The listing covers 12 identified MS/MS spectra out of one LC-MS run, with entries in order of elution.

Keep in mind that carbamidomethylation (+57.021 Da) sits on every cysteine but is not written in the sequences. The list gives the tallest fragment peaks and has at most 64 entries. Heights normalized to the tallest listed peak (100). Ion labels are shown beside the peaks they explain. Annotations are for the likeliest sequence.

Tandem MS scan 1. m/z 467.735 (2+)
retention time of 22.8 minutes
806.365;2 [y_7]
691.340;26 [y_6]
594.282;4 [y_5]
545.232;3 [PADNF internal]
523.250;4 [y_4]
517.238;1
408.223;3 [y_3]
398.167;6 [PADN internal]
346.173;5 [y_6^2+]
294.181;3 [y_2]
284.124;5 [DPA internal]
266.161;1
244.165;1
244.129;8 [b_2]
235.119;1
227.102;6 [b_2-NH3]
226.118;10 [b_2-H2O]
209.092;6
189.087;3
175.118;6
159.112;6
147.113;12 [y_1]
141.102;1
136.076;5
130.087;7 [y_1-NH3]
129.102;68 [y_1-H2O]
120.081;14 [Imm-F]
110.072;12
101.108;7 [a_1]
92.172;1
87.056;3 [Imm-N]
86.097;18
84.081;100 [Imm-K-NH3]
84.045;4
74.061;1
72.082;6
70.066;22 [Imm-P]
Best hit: KDPADNFK
Match probability: 0.99
Other possibilities: none found
Formula: C41H63N11O14
Monoisotopic mass: 933.4556 Da
Explained intensity: 81%
Backbone bonds with an ion: 7 of 7
Measured neutral mass: 933.455 Da
Order not fixed by the main ion series: none

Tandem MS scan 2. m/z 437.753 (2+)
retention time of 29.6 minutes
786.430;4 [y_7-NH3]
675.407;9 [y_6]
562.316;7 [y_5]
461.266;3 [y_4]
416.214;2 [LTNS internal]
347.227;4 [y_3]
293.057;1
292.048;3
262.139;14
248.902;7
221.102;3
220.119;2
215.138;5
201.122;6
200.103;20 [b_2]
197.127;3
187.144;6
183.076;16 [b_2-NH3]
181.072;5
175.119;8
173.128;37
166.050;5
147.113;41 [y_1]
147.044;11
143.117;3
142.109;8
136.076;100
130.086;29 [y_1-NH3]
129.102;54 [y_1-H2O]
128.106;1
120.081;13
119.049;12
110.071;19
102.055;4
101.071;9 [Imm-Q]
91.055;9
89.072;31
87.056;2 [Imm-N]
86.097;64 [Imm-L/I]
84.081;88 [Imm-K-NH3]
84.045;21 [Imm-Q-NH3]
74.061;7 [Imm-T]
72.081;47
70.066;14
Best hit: AQLTNSLK
Match probability: 0.99
Other possibilities: none found
Formula: C37H67N11O13
Monoisotopic mass: 873.4920 Da
Explained intensity: 50%
Backbone bonds with an ion: 5 of 7
Measured neutral mass: 873.491 Da
Order not fixed by the main ion series: A1-Q2, S6-L7

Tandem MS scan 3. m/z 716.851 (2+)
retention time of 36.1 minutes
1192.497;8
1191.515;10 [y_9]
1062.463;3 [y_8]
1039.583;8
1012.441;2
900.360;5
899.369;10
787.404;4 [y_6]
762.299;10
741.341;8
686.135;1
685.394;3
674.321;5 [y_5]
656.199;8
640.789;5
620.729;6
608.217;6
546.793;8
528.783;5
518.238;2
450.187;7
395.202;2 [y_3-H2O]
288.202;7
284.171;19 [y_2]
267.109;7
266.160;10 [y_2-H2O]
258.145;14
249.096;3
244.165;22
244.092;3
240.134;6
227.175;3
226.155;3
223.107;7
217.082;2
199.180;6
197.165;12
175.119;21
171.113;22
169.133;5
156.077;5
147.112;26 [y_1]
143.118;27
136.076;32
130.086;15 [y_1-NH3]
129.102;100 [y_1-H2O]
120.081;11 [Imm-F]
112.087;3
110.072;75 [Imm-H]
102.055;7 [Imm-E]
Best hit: KIECDINFEHK
Match probability: 0.99
Other possibilities: none found
Formula: C62H97N17O20S
Monoisotopic mass: 1431.6816 Da
Explained intensity: 48%
Backbone bonds with an ion: 6 of 10
Measured neutral mass: 1431.687 Da
Order not fixed by the main ion series: K1-I2, C4-D5, N7-E9
Another precursor seems to contribute: GLSYLHEDCNPK/2 at m/z 716.83, with b_2 171.113, y_2 244.165, b_3 258.145, y_4 518.238, y_7 899.369, y_8 1012.441

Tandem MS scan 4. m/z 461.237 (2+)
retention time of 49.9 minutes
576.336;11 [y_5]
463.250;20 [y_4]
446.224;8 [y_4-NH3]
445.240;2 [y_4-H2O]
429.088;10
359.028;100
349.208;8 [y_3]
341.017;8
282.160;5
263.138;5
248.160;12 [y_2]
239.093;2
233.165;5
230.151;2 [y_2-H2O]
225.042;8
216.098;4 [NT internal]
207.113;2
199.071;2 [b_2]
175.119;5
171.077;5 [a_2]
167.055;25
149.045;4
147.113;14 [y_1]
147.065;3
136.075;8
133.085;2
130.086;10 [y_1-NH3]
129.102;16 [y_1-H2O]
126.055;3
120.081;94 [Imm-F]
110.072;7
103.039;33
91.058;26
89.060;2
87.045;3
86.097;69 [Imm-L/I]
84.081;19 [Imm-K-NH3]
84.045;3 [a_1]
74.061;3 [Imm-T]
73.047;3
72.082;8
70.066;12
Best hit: [Gln->pyro-Glu]-QSFLNTTK
Match probability: 0.99
Other possibilities: none found
Formula: C41H64N10O14
Monoisotopic mass: 920.4603 Da
Explained intensity: 51%
Backbone bonds with an ion: 6 of 7
From protein: Ras-related protein RABH1b (RABH1B, O80501)
Residues: 95-102
Measured neutral mass: 920.459 Da
Order not fixed by the main ion series: Q1-S2

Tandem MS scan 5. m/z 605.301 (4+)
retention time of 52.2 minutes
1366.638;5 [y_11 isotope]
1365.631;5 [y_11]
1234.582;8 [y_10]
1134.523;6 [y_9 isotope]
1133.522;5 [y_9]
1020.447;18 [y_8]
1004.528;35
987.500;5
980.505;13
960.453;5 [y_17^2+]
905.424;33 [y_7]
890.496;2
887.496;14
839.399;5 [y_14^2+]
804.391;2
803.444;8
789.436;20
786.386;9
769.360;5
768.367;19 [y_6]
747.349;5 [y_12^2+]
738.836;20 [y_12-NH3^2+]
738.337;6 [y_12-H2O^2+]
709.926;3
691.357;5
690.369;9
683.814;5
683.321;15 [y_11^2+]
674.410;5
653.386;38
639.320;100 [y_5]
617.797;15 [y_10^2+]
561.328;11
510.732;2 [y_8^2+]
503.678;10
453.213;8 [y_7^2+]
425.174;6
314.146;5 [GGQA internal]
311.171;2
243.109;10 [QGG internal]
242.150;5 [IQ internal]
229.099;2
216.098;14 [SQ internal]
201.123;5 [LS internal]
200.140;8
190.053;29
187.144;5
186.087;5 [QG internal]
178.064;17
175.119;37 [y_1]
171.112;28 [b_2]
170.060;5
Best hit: AVLSQGGQAIQMTIDHEPHTER
Match probability: 0.99
Other possibilities: none found
Formula: C101H164N32O35S
Monoisotopic mass: 2417.1758 Da
Explained intensity: 59%
Backbone bonds with an ion: 12 of 21
Measured neutral mass: 2417.175 Da
Order not fixed by the main ion series: A1-V2, L3-Q5, G6-Q8, A9-I10, P18-E21

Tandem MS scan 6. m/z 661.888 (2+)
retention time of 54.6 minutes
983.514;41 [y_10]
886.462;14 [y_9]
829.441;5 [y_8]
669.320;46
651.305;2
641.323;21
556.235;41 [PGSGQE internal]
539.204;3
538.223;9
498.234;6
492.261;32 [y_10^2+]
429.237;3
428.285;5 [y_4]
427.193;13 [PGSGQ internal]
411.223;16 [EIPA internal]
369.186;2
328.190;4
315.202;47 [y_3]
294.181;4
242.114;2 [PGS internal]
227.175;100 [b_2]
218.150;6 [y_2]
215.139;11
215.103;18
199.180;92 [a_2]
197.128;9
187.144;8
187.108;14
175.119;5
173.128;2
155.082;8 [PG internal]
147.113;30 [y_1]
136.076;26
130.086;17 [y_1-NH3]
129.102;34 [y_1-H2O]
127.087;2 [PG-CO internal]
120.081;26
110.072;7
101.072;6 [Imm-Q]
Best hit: ILIPGSGQEIPAK
Match probability: 0.99
Other possibilities: none found
Formula: C60H103N15O18
Monoisotopic mass: 1321.7606 Da
Explained intensity: 69%
Backbone bonds with an ion: 8 of 12
Measured neutral mass: 1321.761 Da
Order not fixed by the main ion series: S6-E9

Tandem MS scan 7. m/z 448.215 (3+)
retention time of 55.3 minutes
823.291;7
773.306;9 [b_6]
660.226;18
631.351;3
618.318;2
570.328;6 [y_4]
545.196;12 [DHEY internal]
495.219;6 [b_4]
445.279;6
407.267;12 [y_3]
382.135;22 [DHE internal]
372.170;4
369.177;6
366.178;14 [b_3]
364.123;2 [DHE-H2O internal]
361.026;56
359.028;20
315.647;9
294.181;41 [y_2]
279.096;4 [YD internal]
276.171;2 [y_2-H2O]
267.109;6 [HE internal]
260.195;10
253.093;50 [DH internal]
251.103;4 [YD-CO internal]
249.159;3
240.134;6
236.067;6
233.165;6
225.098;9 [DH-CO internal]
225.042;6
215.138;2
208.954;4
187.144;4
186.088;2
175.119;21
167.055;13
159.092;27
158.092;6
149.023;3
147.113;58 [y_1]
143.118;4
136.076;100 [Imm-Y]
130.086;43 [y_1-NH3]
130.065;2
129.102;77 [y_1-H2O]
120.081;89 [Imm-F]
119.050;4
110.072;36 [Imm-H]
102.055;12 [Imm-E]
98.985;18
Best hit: IDHEYDYLFK
Match probability: 0.99
Other possibilities: none found
Formula: C64H87N13O19
Monoisotopic mass: 1341.6241 Da
Explained intensity: 69%
Backbone bonds with an ion: 6 of 9
From protein: Ras-related protein RABA2b (RABA2B, Q9LNW1)
Residues: 5-14
Measured neutral mass: 1341.623 Da
Order not fixed by the main ion series: I1-H3, Y5-D6

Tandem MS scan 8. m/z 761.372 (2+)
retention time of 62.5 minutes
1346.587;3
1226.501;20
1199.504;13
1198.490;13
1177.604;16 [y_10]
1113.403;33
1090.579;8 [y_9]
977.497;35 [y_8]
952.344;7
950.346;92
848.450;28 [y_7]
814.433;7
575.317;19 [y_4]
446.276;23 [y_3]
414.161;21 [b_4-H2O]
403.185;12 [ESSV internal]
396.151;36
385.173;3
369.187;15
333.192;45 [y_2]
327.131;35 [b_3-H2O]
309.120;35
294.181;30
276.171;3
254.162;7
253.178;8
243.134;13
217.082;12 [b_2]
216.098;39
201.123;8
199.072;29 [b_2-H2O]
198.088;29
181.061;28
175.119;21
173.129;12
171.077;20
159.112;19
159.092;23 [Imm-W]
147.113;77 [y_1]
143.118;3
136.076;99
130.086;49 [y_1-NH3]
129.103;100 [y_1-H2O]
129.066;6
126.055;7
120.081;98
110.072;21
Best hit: ESQSLESSVELWK
Match probability: 0.99
Other possibilities: none found
Formula: C66H104N16O25
Monoisotopic mass: 1520.7359 Da
Explained intensity: 41%
Backbone bonds with an ion: 9 of 12
Measured neutral mass: 1520.729 Da
Order not fixed by the main ion series: E1-S2, S7-V9

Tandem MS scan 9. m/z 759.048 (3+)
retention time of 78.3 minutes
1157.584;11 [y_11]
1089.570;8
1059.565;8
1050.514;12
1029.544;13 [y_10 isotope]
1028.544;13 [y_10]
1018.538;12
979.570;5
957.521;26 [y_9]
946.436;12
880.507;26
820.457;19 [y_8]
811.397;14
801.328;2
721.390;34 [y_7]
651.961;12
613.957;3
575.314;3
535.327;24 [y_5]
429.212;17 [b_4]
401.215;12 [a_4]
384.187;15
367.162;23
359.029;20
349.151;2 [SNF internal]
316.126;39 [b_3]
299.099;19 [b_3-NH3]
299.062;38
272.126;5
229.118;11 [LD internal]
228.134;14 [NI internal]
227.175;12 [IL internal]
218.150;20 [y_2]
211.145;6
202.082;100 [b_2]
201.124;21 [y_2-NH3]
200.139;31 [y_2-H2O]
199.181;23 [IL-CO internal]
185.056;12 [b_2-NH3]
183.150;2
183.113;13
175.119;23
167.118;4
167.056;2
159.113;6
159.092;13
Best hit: SNNILLDSNFEAHVADFGLAK
Match probability: 0.99
Other possibilities: none found
Formula: C101H155N27O33
Monoisotopic mass: 2274.1281 Da
Explained intensity: 62%
Backbone bonds with an ion: 10 of 20
Measured neutral mass: 2274.122 Da
Order not fixed by the main ion series: S1-N2, L5-F10, A15-D16, F17-L19, A20-K21

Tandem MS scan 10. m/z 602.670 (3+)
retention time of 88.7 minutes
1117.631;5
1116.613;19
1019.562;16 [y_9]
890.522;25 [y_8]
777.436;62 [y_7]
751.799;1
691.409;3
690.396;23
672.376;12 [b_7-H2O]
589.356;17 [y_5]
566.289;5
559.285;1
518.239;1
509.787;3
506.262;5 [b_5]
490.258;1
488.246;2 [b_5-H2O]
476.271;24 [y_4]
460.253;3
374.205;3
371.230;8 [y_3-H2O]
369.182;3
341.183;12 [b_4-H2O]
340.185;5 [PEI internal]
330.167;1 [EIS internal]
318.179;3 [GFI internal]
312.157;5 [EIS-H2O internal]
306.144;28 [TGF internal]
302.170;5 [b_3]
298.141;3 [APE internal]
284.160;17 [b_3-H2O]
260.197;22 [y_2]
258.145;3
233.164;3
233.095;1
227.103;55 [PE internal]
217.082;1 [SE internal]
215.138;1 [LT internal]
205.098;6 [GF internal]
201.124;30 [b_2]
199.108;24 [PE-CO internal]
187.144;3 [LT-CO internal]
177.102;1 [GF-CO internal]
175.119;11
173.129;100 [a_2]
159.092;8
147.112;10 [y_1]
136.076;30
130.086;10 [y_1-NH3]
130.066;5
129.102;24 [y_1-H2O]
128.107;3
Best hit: SLTGFIAPEISTLSELK
Match probability: 0.99
Other possibilities: none found
Formula: C82H136N18O27
Monoisotopic mass: 1804.9822 Da
Explained intensity: 80%
Backbone bonds with an ion: 10 of 16
Measured neutral mass: 1804.988 Da
Order not fixed by the main ion series: S1-L2, G4-F5, I6-P8, S11-T12, S14-E15

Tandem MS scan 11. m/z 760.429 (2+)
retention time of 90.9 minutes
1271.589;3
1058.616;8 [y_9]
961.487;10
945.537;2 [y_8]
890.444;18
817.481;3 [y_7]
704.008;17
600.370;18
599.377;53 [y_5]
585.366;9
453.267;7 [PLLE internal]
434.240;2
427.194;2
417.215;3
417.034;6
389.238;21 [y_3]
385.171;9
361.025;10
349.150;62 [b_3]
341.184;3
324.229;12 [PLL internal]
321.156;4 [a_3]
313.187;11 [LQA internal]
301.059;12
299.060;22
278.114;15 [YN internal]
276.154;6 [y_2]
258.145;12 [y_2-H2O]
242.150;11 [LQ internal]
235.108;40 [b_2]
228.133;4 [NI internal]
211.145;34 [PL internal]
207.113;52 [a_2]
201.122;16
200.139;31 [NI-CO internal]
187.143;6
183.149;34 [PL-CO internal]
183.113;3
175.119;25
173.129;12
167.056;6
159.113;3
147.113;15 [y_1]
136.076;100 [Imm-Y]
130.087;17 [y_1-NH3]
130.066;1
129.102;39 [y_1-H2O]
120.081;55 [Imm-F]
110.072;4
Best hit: AYNILQAFPLLEK
Match probability: 0.99
Other possibilities: none found
Formula: C73H114N16O19
Monoisotopic mass: 1518.8446 Da
Explained intensity: 75%
Backbone bonds with an ion: 9 of 12
Measured neutral mass: 1518.843 Da
Order not fixed by the main ion series: A1-Y2, A7-F8, P9-L10

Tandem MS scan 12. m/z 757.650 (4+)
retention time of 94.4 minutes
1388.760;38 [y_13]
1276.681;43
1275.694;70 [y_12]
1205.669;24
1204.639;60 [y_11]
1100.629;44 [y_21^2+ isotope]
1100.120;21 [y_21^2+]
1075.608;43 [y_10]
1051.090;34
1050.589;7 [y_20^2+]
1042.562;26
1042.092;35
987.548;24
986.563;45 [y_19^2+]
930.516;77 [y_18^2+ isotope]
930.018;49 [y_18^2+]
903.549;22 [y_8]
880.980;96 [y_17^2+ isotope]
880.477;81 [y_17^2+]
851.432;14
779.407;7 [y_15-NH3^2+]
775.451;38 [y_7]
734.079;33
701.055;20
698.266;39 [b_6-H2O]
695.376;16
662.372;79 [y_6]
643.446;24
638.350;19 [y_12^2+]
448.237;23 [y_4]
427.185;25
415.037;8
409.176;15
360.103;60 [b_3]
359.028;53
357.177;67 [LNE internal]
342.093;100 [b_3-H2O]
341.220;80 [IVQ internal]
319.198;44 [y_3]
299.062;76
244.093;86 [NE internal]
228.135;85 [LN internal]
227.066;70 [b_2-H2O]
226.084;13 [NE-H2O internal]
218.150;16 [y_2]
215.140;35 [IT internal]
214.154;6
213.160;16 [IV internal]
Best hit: EDDLNEIVQLVGKDALAEGDKITLETAK
Match probability: 0.99
Other possibilities: none found
Formula: C130H219N33O49
Monoisotopic mass: 3026.5659 Da
Explained intensity: 76%
Backbone bonds with an ion: 16 of 27
Measured neutral mass: 3026.571 Da
Order not fixed by the main ion series: E1-D3, L4-I7, G12-A15, G19-D20, T23-L24, A27-K28

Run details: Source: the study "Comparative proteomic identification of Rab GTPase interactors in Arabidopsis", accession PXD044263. This sample is of Arabidopsis thaliana origin. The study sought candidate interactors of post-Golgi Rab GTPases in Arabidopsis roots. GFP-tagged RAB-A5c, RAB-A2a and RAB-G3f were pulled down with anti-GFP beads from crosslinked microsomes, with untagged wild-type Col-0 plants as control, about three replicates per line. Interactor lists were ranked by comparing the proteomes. Liquid-grown seedling roots treated with NAA; DTSSP crosslinking, microsome solubilisation in CHAPS, anti-GFP magnetic bead co-IP; short SDS-PAGE, in-gel trypsin digestion; C18 nanoLC 60 min gradient, Q Exactive HF, top-12 HCD. The sample: strain: Col-0; material: roots; treatment: naphthyl acetic acid; dose: 5 µM; time: 3 days after treatment (17 days growth); medium: 0.3x Murashige and Skoog, 1% sucrose, liquid; extract: anti-GFP co-immunoprecipitation of crosslinked microsomes. Peptides were generated by digestion with trypsin.